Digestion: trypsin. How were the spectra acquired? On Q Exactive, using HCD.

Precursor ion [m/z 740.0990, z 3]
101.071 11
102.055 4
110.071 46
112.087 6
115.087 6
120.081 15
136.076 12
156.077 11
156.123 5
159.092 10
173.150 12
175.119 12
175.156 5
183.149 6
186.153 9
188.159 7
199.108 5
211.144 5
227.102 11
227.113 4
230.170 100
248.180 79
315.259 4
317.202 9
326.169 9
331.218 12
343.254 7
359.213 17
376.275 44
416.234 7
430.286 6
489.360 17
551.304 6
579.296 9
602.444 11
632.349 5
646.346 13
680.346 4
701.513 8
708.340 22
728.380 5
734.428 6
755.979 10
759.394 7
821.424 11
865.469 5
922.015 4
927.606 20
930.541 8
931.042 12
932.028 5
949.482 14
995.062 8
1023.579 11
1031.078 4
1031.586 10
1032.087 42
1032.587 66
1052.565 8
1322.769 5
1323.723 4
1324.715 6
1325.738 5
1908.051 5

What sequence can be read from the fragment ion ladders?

The precursor ion (m/z 740.0990, charge 3+) has a neutral mass of 2217.275 Da.

The y series is read from the C-terminus and starts from water plus a proton (19.018):
y1 376.275: +357.257 = K(+229.16)
y2 489.360: +113.085 = L/I
y3 602.444: +113.084 = L/I
y4 701.513: +99.069 = V
y6 927.606: +226.093 = a gap (could be E + P, in either order)
From the last y ion up to MH+: 1290.68 = a stretch of undetermined residues

Starting from a proton (1.007), the b series reads from the N-terminus:
b1 359.213: +358.206 = E with the terminal +229.16
b2 416.234: +57.021 = G
b3 579.296: +163.062 = Y
b4 708.340: +129.044 = E
b5 821.424: +113.084 = L/I
b6 949.482: +128.058 = Q

Joining the ladders at b 949.482 and y 927.606: 342.20 = a stretch of undetermined residues

Combined: [TMT6plex]-EGYELQ(342.20 Da)(226.093 Da)VLLK[TMT6plex]. These steps give only the mass of each gap. L stands for leucine or isoleucine, which have the same mass.

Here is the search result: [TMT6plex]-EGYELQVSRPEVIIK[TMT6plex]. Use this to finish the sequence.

Gap 342.20 -> VSR (342.202)
Gap 226.093 -> PE (226.095)
Its calculated mass is 2217.277 Da, and the precursor gives 2217.275.

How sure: 99%
What each peak is: imm. Q 101.071 | imm. E 102.055 | imm. R-17 112.087 | imm. Y 136.076 | cleaved tag 230.170 | PEV internal 326.169 | a(1) 331.218 | b(1) 359.213 | y(1) 376.275 | b(2) 416.234 | y(2) 489.360 | a(3) 551.304 | b(3) 579.296 | y(3) 602.444 | b(9)(2+) 646.346 | a(4) 680.346 | y(4) 701.513 | b(4) 708.340 | precursor-17(3+) 734.428 | y(11)(2+) 755.979 | b(11)(2+) 759.394 | b(5) 821.424 | b(13)(2+) 865.469 | b(14)(2+) 922.015 | y(6) 927.606 | y(14)(2+) 930.541 | y(14)(2+) iso1 931.042 | b(6) 949.482